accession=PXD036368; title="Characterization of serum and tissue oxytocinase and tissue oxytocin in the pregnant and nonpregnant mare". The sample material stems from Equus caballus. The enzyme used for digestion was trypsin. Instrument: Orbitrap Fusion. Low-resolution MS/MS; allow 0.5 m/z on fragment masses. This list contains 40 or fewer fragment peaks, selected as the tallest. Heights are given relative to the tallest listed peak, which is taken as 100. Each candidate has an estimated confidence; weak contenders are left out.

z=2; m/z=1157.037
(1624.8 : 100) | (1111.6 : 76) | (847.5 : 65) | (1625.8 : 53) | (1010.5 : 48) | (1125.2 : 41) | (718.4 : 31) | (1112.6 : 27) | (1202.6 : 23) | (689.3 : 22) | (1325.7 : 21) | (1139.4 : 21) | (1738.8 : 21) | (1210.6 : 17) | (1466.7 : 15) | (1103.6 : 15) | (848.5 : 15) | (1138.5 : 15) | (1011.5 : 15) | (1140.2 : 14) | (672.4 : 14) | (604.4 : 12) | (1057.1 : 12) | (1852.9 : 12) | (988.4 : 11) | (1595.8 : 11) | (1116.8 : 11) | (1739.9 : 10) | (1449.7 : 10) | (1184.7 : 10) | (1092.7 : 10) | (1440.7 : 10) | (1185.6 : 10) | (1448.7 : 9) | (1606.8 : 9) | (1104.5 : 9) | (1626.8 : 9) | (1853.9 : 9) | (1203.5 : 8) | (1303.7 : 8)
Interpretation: ISM(ox)INNPSDDVTYENTQISR
How sure: 99%
Modified residues: oxidation on M3
Molecular formula: C95H153N27O38S
Monoisotopic mass: 2312.0591 Da
Intensity explained: 84%
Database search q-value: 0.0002
Assignments: 604.4 [y5]; 672.4 [b6-NH3]; 689.3 [b6]; 718.4 [y6]; 847.5 [y7]; 848.5 [y7 13C]; 988.4 [b9]; 1010.5 [y8]; 1011.5 [y8 13C]; 1057.1 [y18^2]; 1103.6 [b10]; 1104.5 [b10 13C]; 1111.6 [y9]; 1112.6 [y9 13C]; 1202.6 [b11]; 1203.5 [b11 13C]; 1210.6 [y10]; 1303.7 [b12]; 1325.7 [y11]; 1440.7 [y12]; 1448.7 [b13-H2O]; 1449.7 [b13-NH3]; 1466.7 [b13]; 1595.8 [b14]; 1606.8 [y14-H2O]; 1624.8 [y14]; 1625.8 [y14 13C]; 1738.8 [y15]; 1739.9 [y15 13C]; 1852.9 [y16]; 1853.9 [y16 13C]